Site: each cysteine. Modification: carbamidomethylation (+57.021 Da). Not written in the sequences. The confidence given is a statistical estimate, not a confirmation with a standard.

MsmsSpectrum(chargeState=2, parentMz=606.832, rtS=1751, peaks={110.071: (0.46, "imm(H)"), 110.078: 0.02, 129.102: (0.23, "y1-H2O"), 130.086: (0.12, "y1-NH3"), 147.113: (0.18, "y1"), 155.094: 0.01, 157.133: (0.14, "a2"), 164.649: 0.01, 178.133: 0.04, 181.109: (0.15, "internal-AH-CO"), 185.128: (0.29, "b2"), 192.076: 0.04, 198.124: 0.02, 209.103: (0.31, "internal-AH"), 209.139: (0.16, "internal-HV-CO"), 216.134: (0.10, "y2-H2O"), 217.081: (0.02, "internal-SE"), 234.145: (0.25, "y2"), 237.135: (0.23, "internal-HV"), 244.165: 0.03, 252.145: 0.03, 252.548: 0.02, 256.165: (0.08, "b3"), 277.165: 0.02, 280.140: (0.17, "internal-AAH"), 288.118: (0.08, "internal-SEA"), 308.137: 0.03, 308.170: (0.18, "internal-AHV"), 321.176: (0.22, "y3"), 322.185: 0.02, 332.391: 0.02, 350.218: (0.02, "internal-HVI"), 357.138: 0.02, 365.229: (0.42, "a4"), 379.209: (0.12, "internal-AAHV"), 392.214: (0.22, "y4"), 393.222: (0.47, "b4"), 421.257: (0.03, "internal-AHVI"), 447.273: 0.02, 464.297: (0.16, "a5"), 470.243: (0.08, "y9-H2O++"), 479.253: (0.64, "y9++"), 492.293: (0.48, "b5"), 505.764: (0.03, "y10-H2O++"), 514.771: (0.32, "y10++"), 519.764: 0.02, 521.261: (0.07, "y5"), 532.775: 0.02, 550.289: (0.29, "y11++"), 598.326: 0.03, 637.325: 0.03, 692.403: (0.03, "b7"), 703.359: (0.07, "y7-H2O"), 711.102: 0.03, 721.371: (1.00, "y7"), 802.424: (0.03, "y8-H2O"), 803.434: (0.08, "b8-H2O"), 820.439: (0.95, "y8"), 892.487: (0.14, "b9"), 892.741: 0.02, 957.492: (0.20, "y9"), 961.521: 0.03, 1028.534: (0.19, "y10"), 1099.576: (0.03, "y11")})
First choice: IAAHVISEASSK
P(correct): 99%
Elemental formula: C52H89N15O18; Cleavages seen: 10 of 11; Order not shown by the fragments: I6-S7

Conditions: Derived from Homo sapiens. These are HCD spectra.